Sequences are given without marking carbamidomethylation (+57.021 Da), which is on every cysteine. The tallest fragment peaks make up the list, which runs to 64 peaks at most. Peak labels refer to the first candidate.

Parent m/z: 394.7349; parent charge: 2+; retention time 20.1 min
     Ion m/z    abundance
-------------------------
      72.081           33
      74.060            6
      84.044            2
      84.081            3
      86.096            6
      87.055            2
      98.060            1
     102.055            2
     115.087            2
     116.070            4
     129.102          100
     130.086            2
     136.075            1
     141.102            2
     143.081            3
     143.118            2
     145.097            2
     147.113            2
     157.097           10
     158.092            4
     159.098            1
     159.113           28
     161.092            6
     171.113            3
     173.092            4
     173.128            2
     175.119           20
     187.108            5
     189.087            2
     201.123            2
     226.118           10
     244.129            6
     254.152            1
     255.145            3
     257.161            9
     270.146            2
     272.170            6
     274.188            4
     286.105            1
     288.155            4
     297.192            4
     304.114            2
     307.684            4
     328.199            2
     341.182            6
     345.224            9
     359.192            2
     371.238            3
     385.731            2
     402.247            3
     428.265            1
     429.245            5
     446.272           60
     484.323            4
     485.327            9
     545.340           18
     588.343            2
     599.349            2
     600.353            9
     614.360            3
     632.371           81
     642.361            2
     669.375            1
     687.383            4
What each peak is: 175.119 -> y1+ +R; 274.188 -> y2+ +V; 345.224 -> y3+ +A; 446.272 -> y4+ +T; 545.340 -> y5+ +V; 632.371 -> y6+ +S; 157.097 -> b2+ +GV; 244.129 -> b3+ +S; 158.092 -> y1-NH3+; 257.161 -> y2-NH3+; 328.199 -> y3-NH3+; 428.265 -> y4-H2O+; 429.245 -> y4-NH3+; 307.684 -> y6-H2O++; 226.118 -> b3-H2O+; 129.102 -> a2+; 385.731 -> p-H2O++; 143.118 -> int(AV-CO); 145.097 -> int(TA-CO); 159.113 -> int(VS-CO); 171.113 -> int(AV); 173.092 -> int(TA); 173.128 -> int(VT-CO); 187.108 -> int(VS); 201.123 -> int(VT); 270.146 -> int(SVT-H2O); 288.155 -> int(SVT); 359.192 -> int(SVTA); 72.081 -> imm. V; 74.060 -> imm. T
What it could be:
- GVSVTAVR | confident, 99%
Formula: C33H61N11O11; Explained intensity: 80%; Backbone bonds with an ion: 6 of 7; Protein: Ascorbate transporter (KIW84_033599, A0A9D4XX09); Protein positions: 433-440; Organism: Pisum sativum; Precursor neutral mass: 787.455 Da; Residues whose order the peaks leave open: G1-V2
Probably mixed in: TSDLVPR (2+, m/z 394.22): 189.087 -> b2+; 272.170 -> y2+; 304.114 -> b3+; 371.238 -> y3+; 484.323 -> y4+; 599.349 -> y5+

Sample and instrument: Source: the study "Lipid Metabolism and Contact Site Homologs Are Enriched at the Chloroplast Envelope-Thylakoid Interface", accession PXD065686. Species of origin: Lathyrus oleraceus. The sample: material: chloroplast membrane fraction; extract: sucrose gradient membrane fraction, in-gel tryptic digest. Digested with trypsin. The mass spectrometer was Orbitrap Eclipse.